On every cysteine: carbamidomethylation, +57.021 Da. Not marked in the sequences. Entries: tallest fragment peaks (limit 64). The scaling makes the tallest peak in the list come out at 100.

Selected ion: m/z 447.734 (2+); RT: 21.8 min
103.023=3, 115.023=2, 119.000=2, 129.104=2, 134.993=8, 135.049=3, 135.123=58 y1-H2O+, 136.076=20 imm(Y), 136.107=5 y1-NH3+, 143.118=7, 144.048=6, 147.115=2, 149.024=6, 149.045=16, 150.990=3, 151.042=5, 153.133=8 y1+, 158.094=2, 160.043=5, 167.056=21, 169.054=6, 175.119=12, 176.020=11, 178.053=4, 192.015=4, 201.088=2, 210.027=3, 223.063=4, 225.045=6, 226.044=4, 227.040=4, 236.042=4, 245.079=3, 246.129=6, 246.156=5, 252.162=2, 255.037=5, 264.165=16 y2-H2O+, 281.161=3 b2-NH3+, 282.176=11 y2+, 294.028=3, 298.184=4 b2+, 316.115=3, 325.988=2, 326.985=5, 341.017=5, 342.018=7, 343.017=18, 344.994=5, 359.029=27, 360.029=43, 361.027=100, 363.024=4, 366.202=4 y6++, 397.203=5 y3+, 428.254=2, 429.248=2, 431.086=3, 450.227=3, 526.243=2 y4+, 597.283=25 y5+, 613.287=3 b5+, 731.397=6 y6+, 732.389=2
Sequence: YK[Label:13C(6)]AEDEK[Label:13C(6)] (0.99)
PTMs: a heavy SILAC label on K2 and a heavy SILAC label on K7
Calculated mass: 893.4533 Da
Intensity explained: 29%
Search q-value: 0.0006
Source protein: Heat shock cognate 71 kDa protein (Hspa8, P63017)
Location: 525-531
Observed mass: 893.453 Da
Order taken from the database: none

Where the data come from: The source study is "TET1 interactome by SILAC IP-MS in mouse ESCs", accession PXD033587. Sample organism: Mus musculus. Recorded for this sample: material: embryonic stem cells; silac mix: Tet1 FLAG IP (light) vs empty vector IP (heavy). Protease for the digest: trypsin. The instrument was LTQ Orbitrap Velos, and the fragmentation method was HCD.